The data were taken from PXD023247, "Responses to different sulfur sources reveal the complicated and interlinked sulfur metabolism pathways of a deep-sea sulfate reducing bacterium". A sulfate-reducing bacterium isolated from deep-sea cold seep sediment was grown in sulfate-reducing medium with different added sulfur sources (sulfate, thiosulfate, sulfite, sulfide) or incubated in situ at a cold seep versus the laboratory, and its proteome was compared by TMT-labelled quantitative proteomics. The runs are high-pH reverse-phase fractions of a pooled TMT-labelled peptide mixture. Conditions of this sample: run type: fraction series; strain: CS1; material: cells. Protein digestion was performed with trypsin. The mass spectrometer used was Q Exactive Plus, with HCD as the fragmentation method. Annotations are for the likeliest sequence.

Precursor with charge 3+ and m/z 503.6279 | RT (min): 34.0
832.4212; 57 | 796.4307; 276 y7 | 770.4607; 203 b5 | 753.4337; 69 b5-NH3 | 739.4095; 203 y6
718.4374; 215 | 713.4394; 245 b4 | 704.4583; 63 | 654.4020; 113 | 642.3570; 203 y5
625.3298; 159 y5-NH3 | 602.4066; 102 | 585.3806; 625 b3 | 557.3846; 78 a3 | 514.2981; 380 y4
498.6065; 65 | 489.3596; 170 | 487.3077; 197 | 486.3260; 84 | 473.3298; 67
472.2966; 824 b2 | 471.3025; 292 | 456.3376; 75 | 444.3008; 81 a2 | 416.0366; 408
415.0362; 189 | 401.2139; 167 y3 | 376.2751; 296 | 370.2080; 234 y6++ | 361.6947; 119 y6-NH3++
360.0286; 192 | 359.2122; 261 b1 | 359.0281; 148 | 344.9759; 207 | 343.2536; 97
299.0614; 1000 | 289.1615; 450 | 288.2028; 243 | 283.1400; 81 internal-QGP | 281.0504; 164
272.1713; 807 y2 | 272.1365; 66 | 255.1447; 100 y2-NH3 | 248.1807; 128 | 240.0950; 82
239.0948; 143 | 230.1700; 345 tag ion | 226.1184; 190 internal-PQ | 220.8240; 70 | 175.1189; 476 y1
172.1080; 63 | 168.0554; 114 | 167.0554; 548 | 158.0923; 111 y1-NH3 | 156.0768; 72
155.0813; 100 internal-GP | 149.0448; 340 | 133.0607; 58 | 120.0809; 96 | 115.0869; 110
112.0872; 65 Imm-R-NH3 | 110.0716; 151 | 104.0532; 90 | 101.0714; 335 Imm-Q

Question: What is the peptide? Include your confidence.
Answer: (tmt)-ELLQGPQIEPR (confident)

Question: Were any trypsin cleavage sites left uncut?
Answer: Count: 0.

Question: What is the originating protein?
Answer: Hydantoinase/oxoprolinase family protein (DQK91_07340, A0A6P1ZMB1), residues 405 to 415.

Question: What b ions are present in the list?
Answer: b1, b2, b3, b4 and b5.